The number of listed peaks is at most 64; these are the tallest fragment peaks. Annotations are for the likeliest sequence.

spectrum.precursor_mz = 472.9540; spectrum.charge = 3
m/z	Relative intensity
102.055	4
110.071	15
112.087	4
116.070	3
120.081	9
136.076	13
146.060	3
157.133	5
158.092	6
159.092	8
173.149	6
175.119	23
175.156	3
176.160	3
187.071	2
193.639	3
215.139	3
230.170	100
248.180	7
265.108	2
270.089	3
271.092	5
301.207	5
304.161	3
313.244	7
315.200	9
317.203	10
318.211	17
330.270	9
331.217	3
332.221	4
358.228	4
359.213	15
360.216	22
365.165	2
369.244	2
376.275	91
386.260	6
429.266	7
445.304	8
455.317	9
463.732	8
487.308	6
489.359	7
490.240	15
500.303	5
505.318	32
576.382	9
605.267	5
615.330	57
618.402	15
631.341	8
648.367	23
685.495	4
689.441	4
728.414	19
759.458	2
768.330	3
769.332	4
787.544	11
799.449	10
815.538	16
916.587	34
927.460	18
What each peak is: intact tag at 230.170; y1 at 376.275; b4 at 615.330; y2 at 505.318; b5 at 728.414; y3 at 618.402; b6 at 799.449; b2 at 429.266; y2-H2O at 487.308; b1 at 301.207; b3 at 500.303; imm. E at 102.055; y4 at 689.441
Sequence: [TMT6plex]-AQADLALEK[TMT6plex] (near certain, 99%)
Modified residues: a TMT 6/10/11-plex tag on the N-terminus and a TMT 6/10/11-plex tag on K9 | Molecular formula: C57[13C]8H111N13[15N]2O19 | Theoretical neutral mass: 1415.8390 Da | Precursor error: +0.8 ppm | Backbone bonds with an ion: 8 of 8 | Protein: Nuclear mitotic apparatus protein 1 (NUMA1, Q14980) | Position in protein: 1016-1024 | Observed mass: 1415.840 Da

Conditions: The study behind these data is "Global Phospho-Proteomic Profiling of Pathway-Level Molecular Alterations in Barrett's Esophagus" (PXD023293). The sample was prepared from Homo sapiens. Recorded for this sample: material: esophageal biopsy; multiplexed: Barrett's esophagus, paired adjacent normal and non-Barrett's control biopsies. Enzymatic digestion was performed using trypsin. The instrument in this experiment was Q Exactive HF-X. These are deconvoluted peaks, so an ion of higher charge, the precursor included, can appear at its 1+ m/z.